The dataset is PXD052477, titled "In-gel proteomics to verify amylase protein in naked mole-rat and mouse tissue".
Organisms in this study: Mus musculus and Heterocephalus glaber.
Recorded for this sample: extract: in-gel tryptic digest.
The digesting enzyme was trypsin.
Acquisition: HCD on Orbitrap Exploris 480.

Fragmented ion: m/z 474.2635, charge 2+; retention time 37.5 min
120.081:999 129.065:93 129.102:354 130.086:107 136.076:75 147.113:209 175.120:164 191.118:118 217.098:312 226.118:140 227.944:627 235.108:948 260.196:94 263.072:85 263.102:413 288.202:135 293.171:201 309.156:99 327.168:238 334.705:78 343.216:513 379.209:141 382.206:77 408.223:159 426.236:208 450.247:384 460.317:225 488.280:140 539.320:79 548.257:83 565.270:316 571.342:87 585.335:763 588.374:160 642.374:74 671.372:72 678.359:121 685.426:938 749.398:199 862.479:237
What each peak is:
mz,ion
147.113,y1 +K
260.196,y2 +L
460.317,y4 +TV
588.374,y5 +Q
685.426,y6 +P
343.216,y6^2+
263.102,b2 +FD
129.102,y1-H2O
130.086,y1-NH3
571.342,y5-NH3
334.705,y6-NH3^2+
235.108,a2
226.118,PQ internal
309.156,PQT-H2O internal
327.168,PQT internal
426.236,PQTV internal
539.320,PQTVL internal
120.081,imm. F
Suggested sequence: FDPQTVLK
Assignment confidence: firm, 99%
Other contenders: none close
Modified residues: none | Precursor error: +0.1 ppm | Matched intensity: 56% | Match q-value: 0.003 | From protein: medium-chain acyl-CoA ligase (ACSM2A, A0A0P6J0N2) | Location: 292-299 | Taxon: Heterocephalus glaber | Neutral mass: 946.512 Da
Probable second peptide in the scan: AGEATKLAIDAGFR, charge 3, m/z 473.93; its peaks: b2 129.065, y1 175.120, y3 379.209, y4 450.247, b7 671.372, y6 678.359, y7 749.398, y8 862.479